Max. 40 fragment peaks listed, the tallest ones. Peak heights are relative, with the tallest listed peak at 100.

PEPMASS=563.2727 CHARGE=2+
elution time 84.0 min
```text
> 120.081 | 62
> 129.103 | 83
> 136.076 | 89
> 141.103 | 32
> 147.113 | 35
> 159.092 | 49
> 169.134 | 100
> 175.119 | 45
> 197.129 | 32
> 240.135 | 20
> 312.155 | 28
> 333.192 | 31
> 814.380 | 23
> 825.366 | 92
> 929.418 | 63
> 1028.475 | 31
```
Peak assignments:
- 147.113: y1
- 333.192: y2
- 814.380: y6
- 929.418: y7
- 1028.475: y8
- 197.129: b2
- 312.155: b3
- 129.103: y1-H2O
- 169.134: a2
- 120.081: immonium F
- 136.076: immonium Y
- 159.092: immonium W
Sequence: PVDFNGYWK (99%)
Modified residues: none; Molecular formula: C55H72N12O14; Calculated monoisotopic mass: 1124.5291 Da; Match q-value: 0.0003; Observed mass: 1124.531 Da

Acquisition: Organism(s): Mus musculus. Peptides were generated by digestion with trypsin. These are HCD spectra acquired on Orbitrap Exploris 480.